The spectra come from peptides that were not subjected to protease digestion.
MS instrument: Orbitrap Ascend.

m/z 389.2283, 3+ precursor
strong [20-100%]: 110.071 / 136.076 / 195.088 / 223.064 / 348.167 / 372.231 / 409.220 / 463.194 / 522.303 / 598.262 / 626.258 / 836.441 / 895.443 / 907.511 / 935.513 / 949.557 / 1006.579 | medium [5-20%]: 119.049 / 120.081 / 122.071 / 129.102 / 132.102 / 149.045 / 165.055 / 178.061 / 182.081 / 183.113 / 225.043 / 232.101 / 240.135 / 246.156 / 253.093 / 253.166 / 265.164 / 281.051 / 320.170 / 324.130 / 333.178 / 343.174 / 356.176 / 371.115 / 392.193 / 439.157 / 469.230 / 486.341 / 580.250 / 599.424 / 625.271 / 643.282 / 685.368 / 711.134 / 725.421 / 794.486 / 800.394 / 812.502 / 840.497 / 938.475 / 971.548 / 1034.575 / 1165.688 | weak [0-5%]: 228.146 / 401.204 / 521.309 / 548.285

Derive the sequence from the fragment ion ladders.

With m/z 389.2283 and charge 3+, the precursor has a neutral mass of 1164.663 Da.

Take water plus a proton (19.018) as the start and read the y series from the C-terminus:
y1 132.102: +113.084 = L/I
y? 486.341: +354.239 = a gap, left open
y? 599.424: +113.083 = L/I
End of the y ladder to MH+: 566.25 = a gap, left open

Take a proton (1.007) as the start and read the b series from the N-terminus:
b2 195.088: +194.081 = perhaps G + H (order unknown)
b3 324.130: +129.042 = E
b4 439.157: +115.027 = D
b? 836.441: +397.284 = a gap, left open
b? 935.513: +99.072 = V
b? 1034.575: +99.062 = V
(MH+ - H2O) less the final b ion: 113.08 = L/I

Across the two ladders, b 439.157 to the complement of y 599.424: 128.10 = K
Across the two ladders, b 836.441 to the complement of y 486.341: 156.10 = R

Partial sequence: [gap 194.081]EDKLRVVL. I and L are not distinguished.

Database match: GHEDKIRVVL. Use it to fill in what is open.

Gap 194.081 -> GH (194.080)
The peptide's calculated mass is 1164.662 Da.

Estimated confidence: confident
Assigned peaks: 110.071 is immonium H | 132.102 is y1 | 195.088 is b2 | 324.130 is b3 | 439.157 is b4 | 486.341 is y4 | 599.424 is y5 | 836.441 is b7 | 907.511 is a8 | 935.513 is b8 | 1006.579 is a9 | 1034.575 is b9
Looks chimeric with: EVHDYIRAY (3+), giving 182.081 is y1 | 409.220 is y3 | 522.303 is y4 | 685.368 is y5 | 800.394 is y6